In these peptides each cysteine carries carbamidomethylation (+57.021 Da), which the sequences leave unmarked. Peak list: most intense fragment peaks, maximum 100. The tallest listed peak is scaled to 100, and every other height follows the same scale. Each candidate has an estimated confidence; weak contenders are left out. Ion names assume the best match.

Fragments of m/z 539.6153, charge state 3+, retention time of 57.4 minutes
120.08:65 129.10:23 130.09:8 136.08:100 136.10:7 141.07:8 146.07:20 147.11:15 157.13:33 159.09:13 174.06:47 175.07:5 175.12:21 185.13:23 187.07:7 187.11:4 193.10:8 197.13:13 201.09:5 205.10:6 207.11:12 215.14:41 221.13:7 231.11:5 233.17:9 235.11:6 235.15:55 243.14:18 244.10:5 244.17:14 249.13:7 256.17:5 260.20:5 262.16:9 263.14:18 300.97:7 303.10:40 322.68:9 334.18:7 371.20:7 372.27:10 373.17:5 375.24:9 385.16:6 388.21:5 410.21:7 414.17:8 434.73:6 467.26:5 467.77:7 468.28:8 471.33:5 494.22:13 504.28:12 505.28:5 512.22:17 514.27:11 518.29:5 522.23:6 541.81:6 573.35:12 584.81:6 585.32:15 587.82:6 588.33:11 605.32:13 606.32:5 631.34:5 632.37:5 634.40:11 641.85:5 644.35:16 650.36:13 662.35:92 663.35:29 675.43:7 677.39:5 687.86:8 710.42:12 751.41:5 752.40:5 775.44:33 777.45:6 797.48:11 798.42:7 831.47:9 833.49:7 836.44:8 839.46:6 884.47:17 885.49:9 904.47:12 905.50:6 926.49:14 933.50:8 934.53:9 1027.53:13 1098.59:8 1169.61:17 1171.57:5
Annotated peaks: 175.12 = y1 +R; 573.35 = y4 +WLV; 710.42 = y5 +H; 839.46 = y6 +E; 926.49 = y7 +S; 1027.53 = y8 +T; 514.27 = y8^2; 587.82 = y9^2 +F; 687.86 = y11^2 +EA; 243.14 = b2 +LE; 215.14 = a2; 120.08 = imm. F; 159.09 = imm. W
Best match: LEEAFTSEHWLVR
Assignment confidence: 90%
Formula: C74H109N19O22
Mass error: +15.2 ppm
Bond coverage: 8 of 12
Organism: Homo sapiens
Observed mass: 1615.824 Da

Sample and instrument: The sample was obtained from Homo sapiens. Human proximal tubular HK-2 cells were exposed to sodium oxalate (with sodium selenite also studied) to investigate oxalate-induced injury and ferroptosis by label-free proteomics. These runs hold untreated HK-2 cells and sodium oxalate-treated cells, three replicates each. Conditions of this sample: strain: HK-2; material: cells. Protein cleavage by trypsin. Spectra from Q Exactive, fragmentation method HCD.